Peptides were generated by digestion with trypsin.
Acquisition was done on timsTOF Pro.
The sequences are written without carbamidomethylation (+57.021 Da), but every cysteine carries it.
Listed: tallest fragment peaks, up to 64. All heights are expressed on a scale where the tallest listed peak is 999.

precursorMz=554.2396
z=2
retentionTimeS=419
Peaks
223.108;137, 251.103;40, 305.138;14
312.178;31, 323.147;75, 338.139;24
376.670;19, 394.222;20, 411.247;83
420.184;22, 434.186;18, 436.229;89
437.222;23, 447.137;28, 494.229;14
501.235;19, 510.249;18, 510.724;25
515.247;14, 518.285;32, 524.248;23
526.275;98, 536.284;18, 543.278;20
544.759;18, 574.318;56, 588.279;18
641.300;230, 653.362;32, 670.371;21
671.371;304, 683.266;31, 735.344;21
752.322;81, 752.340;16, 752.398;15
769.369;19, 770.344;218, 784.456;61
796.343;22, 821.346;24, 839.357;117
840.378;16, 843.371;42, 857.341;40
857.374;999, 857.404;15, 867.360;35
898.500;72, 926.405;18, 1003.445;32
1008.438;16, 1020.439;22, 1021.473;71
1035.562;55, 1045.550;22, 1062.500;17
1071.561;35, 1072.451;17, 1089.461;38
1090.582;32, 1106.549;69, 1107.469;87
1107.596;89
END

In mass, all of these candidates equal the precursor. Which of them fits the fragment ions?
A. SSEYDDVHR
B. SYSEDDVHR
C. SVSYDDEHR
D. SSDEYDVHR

B, sequence SYSEDDVHR. The b and y ions that match come to 6 for A, 10 for B, 3 for C and 5 for D.

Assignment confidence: confident
Marked peaks: a2 = 223.11, b2 = 251.10, y2 = 312.18, b3 = 338.14, y6-18^2+ = 376.67, y3-17 = 394.22, y3 = 411.25, y7-18^2+ = 420.18, internal SEDD = 447.14, y8^2+ = 510.72, y4 = 526.28, y5 = 641.30, y6-18 = 752.34, y6 = 770.34, y7-18 = 839.36, y7 = 857.37, y8 = 1020.44, p = 1107.47